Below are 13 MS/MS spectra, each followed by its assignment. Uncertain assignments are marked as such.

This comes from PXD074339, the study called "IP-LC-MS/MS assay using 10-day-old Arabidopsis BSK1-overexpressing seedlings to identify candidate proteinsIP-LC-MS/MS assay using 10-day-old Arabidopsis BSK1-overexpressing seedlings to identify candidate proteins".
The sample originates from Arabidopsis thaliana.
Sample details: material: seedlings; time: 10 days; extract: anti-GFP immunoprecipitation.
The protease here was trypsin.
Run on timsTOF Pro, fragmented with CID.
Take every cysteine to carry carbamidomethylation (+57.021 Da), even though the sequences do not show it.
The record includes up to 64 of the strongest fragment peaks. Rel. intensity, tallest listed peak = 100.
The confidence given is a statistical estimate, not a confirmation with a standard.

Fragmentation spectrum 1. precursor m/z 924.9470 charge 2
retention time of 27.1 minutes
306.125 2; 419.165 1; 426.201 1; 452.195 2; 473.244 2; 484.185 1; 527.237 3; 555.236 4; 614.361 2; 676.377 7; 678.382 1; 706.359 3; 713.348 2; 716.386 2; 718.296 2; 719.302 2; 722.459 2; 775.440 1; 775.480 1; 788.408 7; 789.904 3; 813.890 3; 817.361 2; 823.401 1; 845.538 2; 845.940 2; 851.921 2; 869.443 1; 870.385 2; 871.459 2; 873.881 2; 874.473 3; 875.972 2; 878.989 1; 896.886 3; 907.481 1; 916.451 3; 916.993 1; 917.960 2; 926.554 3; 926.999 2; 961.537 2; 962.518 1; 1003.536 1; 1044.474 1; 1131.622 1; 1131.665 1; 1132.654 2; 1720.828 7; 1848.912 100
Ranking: {"SADSGHYVAWVKQESGK": "90%"}
Explained peaks:
* 676.377 = y6
* 775.440 = y7
* 961.537 = y8
* 1131.622 = y10
* 716.386 = y12++
* 788.408 = y14++
* 718.296 = b7
* 817.361 = b8
* 823.401 = b15++
* 851.921 = b16++
* 870.385 = b9-H2O
* 706.359 = b13-H2O++
* 916.451 = prec-NH3++
* 1848.912 = prec

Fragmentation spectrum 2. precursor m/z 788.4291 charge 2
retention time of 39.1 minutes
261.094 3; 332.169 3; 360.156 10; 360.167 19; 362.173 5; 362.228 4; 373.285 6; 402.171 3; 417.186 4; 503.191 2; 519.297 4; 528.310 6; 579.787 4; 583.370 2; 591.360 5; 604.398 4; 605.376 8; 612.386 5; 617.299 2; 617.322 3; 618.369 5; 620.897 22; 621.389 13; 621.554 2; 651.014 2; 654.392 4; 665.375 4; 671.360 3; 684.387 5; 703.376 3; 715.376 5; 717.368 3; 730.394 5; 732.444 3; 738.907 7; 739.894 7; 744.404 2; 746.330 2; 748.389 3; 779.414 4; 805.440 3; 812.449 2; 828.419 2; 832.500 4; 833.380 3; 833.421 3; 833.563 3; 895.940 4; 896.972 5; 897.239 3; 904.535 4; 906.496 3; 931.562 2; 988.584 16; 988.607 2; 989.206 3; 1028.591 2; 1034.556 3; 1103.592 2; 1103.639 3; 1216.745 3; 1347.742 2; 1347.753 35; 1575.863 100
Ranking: {"VEMLDGVTIVRSEK": "90%"}
Explained peaks:
* 519.297 = y4
* 618.369 = y5
* 832.500 = y7
* 931.562 = y8
* 988.584 = y9
* 1103.592 = y10
* 1347.742 = y12
* 738.907 = y13++
* 360.156 = b3
* 715.376 = b13++
* 665.375 = y12-H2O++
* 730.394 = y13-NH3++
* 332.169 = a3
* 779.414 = prec-H2O++

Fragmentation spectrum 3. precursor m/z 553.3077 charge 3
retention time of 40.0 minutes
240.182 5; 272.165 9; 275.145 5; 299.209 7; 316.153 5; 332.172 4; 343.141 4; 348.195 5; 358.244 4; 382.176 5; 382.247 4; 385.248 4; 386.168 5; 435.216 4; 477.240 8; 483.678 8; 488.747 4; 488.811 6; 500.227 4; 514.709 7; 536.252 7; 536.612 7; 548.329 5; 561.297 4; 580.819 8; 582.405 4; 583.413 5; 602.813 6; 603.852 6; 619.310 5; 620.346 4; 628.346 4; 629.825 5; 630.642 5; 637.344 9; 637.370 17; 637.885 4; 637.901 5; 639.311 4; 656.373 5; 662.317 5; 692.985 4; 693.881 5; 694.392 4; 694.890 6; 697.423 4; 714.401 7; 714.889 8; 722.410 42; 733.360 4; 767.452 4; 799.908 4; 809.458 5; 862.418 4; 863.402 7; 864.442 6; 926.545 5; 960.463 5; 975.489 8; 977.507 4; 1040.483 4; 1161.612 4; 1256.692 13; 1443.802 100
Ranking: {"TIGIIGKIDQAAENSK": "90%"}
Explained peaks:
* 348.195 = y3
* 477.240 = y4
* 619.310 = y6
* 975.489 = y9
* 637.344 = y12++
* 693.881 = y13++
* 1443.802 = y14
* 722.410 = y14++
* 272.165 = b3
* 385.248 = b4
* 628.346 = y12-H2O++
* 299.209 = internal IGK
* 386.168 = internal DQAA

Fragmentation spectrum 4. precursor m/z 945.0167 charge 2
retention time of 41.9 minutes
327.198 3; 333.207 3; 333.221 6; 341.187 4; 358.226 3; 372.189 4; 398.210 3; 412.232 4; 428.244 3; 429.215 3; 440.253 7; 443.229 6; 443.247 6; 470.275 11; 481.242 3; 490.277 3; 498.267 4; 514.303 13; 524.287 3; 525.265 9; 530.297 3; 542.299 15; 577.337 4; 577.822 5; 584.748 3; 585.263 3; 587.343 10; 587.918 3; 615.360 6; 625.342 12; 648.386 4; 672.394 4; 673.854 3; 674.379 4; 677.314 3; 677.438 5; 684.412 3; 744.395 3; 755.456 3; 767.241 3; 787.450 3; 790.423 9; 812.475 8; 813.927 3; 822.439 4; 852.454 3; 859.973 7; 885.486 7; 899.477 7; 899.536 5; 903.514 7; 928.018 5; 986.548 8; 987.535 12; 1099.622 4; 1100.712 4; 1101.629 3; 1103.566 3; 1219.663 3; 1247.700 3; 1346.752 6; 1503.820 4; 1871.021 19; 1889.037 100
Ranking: {"IGQSGVTFISSGALTHSVK": "99%"}
Explained peaks:
* 333.207 = y3
* 470.275 = y4
* 684.412 = y6
* 755.456 = y7
* 812.475 = y8
* 899.477 = y9
* 986.548 = y10
* 1099.622 = y11
* 674.379 = y13++
* 1503.820 = y15
* 859.973 = y17++
* 443.229 = b5
* 542.299 = b6
* 790.423 = b8
* 903.514 = b9
* 822.439 = b17++
* 524.287 = b6-H2O
* 525.265 = b6-NH3
* 625.342 = b7-H2O
* 885.486 = b9-H2O
* 813.927 = b17-NH3++
* 514.303 = a6
* 1889.037 = prec
* 372.189 = internal QSGV

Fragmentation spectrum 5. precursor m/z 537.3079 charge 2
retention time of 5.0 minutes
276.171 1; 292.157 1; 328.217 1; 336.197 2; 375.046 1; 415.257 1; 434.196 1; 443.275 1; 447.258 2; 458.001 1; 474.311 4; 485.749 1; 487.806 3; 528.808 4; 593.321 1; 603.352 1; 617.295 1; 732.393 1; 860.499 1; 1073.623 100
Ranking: {"GRKEEVVTR": "90%"}
Explained peaks:
* 276.171 = y2
* 474.311 = y4
* 603.352 = y5
* 732.393 = y6
* 860.499 = y7
* 528.808 = prec-NH3++
* 1073.623 = prec

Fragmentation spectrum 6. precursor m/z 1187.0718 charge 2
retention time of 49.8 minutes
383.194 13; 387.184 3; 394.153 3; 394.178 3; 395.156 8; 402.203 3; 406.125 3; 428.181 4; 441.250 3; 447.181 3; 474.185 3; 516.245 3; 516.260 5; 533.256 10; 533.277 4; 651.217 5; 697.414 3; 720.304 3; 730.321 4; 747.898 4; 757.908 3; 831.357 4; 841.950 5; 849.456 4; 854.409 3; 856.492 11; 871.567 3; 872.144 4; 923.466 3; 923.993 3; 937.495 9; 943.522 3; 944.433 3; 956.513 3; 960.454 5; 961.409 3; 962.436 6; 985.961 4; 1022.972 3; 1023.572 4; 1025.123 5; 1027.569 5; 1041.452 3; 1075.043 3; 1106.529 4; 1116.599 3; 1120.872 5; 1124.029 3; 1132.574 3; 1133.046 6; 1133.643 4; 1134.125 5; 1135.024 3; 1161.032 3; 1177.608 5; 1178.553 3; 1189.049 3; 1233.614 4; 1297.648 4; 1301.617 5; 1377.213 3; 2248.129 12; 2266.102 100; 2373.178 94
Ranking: {"ETESQQAGEDLLESPLLQEEK": "90%"}
Explained peaks:
* 533.256 = y4
* 856.492 = y7
* 943.522 = y8
* 447.181 = b4
* 831.357 = b8
* 1301.617 = b12
* 387.184 = y3-H2O
* 516.245 = y4-NH3
* 1178.553 = prec-NH3++

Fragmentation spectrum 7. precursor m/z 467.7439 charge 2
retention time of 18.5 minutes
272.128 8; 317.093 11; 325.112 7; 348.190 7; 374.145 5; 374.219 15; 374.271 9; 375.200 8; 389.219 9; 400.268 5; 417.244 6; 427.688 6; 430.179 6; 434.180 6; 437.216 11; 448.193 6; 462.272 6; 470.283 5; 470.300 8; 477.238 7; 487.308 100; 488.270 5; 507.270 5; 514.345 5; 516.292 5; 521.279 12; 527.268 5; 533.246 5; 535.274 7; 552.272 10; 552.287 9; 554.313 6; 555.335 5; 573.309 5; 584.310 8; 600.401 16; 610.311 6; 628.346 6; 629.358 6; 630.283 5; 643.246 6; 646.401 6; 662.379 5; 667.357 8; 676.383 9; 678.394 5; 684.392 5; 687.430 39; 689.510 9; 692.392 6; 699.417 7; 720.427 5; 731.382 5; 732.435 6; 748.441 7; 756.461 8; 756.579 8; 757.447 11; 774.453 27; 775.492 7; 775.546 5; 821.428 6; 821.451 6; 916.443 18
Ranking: {"CSSLLAQR": "80%"}
Explained peaks:
* 374.219 = y3
* 487.308 = y4
* 774.453 = y7
* 448.193 = b4
* 317.093 = b3-H2O
* 430.179 = b4-H2O

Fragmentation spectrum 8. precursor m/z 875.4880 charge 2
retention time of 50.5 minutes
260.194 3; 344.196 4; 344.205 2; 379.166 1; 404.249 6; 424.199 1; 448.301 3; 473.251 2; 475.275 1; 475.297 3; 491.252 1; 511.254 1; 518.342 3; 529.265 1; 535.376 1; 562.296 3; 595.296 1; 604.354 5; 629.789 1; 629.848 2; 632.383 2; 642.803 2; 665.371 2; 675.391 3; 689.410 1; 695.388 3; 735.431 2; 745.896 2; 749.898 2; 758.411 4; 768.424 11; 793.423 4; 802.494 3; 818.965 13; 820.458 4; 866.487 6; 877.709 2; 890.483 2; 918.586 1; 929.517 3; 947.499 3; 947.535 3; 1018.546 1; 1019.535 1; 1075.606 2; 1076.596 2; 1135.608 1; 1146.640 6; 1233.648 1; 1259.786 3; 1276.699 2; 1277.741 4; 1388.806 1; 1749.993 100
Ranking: {"ITFLEAKDISDLGSLK": "99%"}
Explained peaks:
* 260.194 = y2
* 404.249 = y4
* 947.499 = y9
* 1075.606 = y10
* 1146.640 = y11
* 768.424 = y14++
* 475.297 = b4
* 1233.648 = b11
* 745.896 = b14++
* 929.517 = y9-H2O
* 344.196 = b3-H2O
* 793.423 = b15-H2O++
* 866.487 = prec-H2O++
* 491.252 = internal TFLE

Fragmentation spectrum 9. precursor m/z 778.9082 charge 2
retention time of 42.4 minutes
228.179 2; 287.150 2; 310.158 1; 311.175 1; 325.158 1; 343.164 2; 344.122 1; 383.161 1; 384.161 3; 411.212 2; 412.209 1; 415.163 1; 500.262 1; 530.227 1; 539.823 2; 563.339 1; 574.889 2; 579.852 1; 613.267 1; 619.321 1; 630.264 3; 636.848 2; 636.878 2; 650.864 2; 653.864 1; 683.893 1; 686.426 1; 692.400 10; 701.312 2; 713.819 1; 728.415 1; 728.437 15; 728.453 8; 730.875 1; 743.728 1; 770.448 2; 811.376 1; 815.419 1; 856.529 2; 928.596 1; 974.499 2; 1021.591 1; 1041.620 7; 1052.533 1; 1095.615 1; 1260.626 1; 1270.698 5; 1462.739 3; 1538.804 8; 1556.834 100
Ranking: {"[Acetyl]-MINDGGAKPETLLR": "90%"}
Explained peaks:
* 728.437 = y6
* 856.529 = y7
* 1041.620 = y10
* 1270.698 = y12
* 692.400 = y13++
* 287.150 = b2
* 630.264 = b6
* 701.312 = b7
* 683.893 = y13-NH3++
* 384.161 = b3-NH3
* 811.376 = b8-H2O
* 1556.834 = prec

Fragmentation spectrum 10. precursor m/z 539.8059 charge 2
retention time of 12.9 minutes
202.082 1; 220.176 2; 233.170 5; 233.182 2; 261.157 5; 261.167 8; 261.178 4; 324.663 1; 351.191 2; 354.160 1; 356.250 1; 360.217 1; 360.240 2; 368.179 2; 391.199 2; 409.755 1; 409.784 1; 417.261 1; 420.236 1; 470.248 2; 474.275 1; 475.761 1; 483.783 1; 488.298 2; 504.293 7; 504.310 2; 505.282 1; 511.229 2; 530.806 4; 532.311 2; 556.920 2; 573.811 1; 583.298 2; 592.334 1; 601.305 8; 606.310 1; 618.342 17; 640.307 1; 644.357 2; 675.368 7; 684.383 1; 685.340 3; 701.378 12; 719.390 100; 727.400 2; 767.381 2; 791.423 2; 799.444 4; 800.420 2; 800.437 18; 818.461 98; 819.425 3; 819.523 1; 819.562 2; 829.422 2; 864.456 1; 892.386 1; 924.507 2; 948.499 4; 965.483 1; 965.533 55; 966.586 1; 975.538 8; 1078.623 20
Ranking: {"IFVTNSNKR": "99%"}
Explained peaks:
* 417.261 = y3
* 504.293 = y4
* 618.342 = y5
* 719.390 = y6
* 818.461 = y7
* 965.533 = y8
* 261.157 = b2
* 360.240 = b3
* 601.305 = y5-NH3
* 701.378 = y6-H2O
* 351.191 = y6-H2O++
* 800.437 = y7-H2O
* 948.499 = y8-NH3
* 644.357 = b6-H2O
* 233.170 = a2
* 530.806 = prec-H2O++
* 1078.623 = prec

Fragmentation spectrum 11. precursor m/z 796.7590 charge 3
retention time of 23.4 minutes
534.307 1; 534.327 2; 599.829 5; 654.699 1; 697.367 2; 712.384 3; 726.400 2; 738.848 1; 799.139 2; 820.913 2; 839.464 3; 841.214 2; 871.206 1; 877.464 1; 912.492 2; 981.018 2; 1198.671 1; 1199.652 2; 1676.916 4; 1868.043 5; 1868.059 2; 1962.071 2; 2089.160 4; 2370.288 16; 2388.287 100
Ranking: {"EAVKHFGPAPGVPHSNTKPYVR": "90%"}
Explained peaks:
* 534.307 = y4
* 599.829 = y10++
* 726.400 = y13++
* 1676.916 = y16
* 912.492 = y17++
* 981.018 = y18++
* 2089.160 = y19
* 712.384 = b6
* 2388.287 = prec

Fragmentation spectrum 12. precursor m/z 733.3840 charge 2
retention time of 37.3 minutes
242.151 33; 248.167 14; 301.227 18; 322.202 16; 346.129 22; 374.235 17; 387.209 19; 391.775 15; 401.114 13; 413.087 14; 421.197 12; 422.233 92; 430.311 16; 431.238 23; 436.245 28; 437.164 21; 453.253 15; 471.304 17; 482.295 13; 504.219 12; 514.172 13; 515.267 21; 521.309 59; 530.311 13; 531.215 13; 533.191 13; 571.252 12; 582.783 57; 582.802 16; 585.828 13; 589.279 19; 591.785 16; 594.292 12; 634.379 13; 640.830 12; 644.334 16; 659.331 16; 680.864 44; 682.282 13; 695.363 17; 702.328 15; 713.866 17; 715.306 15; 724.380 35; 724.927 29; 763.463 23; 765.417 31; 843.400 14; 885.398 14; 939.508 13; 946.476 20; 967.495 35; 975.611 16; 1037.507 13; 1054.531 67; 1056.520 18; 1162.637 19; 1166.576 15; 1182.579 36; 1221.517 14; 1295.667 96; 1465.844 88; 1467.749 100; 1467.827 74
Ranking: {"GLIQSDSMIVSSTK": "90%"}
Explained peaks:
* 422.233 = y4
* 634.379 = y6
* 765.417 = y7
* 967.495 = y9
* 1054.531 = y10
* 1182.579 = y11
* 591.785 = y11++
* 1295.667 = y12
* 1037.507 = y10-NH3
* 582.783 = y11-H2O++
* 724.380 = prec-H2O++

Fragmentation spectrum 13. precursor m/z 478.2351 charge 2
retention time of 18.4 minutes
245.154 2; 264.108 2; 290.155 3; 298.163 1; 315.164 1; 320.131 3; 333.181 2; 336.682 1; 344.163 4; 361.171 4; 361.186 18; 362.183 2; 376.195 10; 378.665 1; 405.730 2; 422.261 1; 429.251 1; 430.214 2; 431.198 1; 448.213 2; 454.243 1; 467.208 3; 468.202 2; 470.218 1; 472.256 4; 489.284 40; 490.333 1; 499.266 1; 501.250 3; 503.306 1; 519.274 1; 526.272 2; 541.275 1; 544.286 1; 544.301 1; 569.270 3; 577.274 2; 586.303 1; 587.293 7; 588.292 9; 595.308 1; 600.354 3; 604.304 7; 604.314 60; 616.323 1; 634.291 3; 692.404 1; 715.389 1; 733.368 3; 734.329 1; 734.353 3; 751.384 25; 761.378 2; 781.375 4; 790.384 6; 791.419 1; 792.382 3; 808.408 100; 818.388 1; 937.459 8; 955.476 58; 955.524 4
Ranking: {"FGFDKADR": "99%"}
Explained peaks:
* 290.155 = y2
* 361.186 = y3
* 489.284 = y4
* 604.304 = y5
* 751.384 = y6
* 376.195 = y6++
* 808.408 = y7
* 781.375 = b7
* 344.163 = y3-NH3
* 472.256 = y4-NH3
* 586.303 = y5-H2O
* 587.293 = y5-NH3
* 733.368 = y6-H2O
* 734.353 = y6-NH3
* 790.384 = y7-H2O
* 577.274 = b5-H2O
* 955.476 = prec
* 320.131 = internal GFD